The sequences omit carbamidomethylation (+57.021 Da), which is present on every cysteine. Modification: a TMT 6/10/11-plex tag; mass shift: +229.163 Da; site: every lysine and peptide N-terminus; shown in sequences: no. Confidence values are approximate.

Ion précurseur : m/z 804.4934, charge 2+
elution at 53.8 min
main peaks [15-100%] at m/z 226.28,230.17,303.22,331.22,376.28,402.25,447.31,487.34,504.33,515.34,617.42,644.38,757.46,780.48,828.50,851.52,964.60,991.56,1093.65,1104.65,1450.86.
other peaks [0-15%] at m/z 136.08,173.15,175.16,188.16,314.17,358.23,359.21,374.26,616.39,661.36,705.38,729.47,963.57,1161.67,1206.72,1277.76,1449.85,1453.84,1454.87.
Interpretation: TAIELAYLGAK (high, 99%)
Modifications: only the fixed ones
Chemical formula: C69[13C]8H128N14[15N]2O20
Mass error: +1.4 ppm
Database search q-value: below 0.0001
Protein match: [F-actin]-monooxygenase MICAL2 (MICAL2, O94851)
Neutral mass: 1606.972 Da
Stretches of unproven order: none
Labelled peaks: 230.17 -> whole tag; 644.38 -> b4; 828.50 -> b6; 402.25 -> b2; 504.33 -> y3; 757.46 -> b5; 376.28 -> y1; 515.34 -> b3; 780.48 -> y5; 331.22 -> b1; 991.56 -> b7; 617.42 -> y4; 851.52 -> y6; 964.60 -> y7; 1093.65 -> y8; 447.31 -> y2; 1104.65 -> b8; 303.22 -> a1; 487.34 -> a3; 374.26 -> a2; 1206.72 -> y9; 1277.76 -> y10; 1161.67 -> b9; 136.08 -> Y immonium; 963.57 -> a7; 729.47 -> a5; 314.17 -> internal-AIE

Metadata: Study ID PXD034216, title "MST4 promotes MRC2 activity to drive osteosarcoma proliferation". The sample is from Homo sapiens. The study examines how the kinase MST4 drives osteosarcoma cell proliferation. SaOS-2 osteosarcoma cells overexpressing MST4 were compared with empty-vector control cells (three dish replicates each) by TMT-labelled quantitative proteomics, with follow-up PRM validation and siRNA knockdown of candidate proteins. Sample conditions: strain: SaOS-2; material: osteosarcoma cells; tmt mix: MST4 overexpression and empty vector control, three replicates each. Proteolytic enzyme: trypsin. Data were collected with HCD fragmentation on Orbitrap Fusion.